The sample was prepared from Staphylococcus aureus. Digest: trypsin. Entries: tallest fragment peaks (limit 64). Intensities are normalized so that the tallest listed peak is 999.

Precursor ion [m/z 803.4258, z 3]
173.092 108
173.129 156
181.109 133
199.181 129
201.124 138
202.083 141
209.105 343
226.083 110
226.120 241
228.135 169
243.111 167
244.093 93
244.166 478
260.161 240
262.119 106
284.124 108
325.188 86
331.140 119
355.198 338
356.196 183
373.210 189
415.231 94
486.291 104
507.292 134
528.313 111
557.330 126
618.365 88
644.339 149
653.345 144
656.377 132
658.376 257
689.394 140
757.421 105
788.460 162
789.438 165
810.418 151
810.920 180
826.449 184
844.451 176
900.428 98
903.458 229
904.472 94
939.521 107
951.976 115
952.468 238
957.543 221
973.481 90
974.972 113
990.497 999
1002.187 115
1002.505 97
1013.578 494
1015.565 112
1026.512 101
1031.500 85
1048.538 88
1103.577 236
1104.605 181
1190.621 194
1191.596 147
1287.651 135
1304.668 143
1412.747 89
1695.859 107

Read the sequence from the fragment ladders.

Precursor record: m/z 803.4258 | charge 3+ | neutral mass 2407.256 Da.

y series read C-terminus first; origin at water plus a proton (19.018):
y2 244.166: +225.148 = possibly K + P
y3 373.210: +129.044 = E
y4 486.291: +113.081 = L/I
y5 557.330: +71.039 = A
y6 658.376: +101.046 = T
y8 903.458: +245.082 = possibly M + N
y9 990.497: +87.039 = S
y10 1103.577: +113.080 = L/I
y11 1190.621: +87.044 = S
y12 1304.668: +114.047 = N
From: last y ion; to: whole peptide (MH+); difference: 1103.59 = residues left unassigned

b ions: N-terminus first, starting mass one proton (1.007):
b2 173.092: +172.085 = possibly A + T
b4 415.231: +242.139 = possibly E + L/I, or K + N
b5 528.313: +113.082 = L/I
b6 656.377: +128.064 = Q
b7 757.421: +101.044 = T
b8 844.451: +87.030 = S
b9 957.543: +113.092 = L/I
b10 1104.605: +147.062 = F

From these steps alone: [172.085][242.139]LQTSLFNSLS[245.082]TALE[225.148]. Any L could be I.

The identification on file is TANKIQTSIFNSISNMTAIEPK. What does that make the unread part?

The gap of 172.085 is TA, calculated 172.085.
The gap of 242.139 is NK, calculated 242.138.
The gap of 245.082 is NM, calculated 245.083.
The gap of 225.148 is PK, calculated 225.148.
The whole peptide comes to 2407.242 Da, against 2407.256 measured.

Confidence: probable, 90%
Labelled peaks:
y(9)	990.497
y(2)	244.166
y(3)-H2O	355.198
y(6)	658.376
y(10)	1103.577
y(8)	903.458
b(9)	957.543
y(11)	1190.621
y(3)	373.210
b(8)-H2O	826.449
b(10)	1104.605
b(15)++ 13C	810.920
b(8)	844.451
internal SI-CO	173.129
b(15)++	810.418
b(12)-H2O++	644.339
b(12)++	653.345
y(12)	1304.668
internal NS	202.083
internal SI	201.124
b(12)-H2O	1287.651
b(6)	656.377
y(5)	557.330
b(5)	528.313
b(2)	173.092
b(9)-H2O	939.521
internal FN	262.119
b(7)	757.421
y(4)	486.291
b(4)	415.231
y(9)-NH3	973.481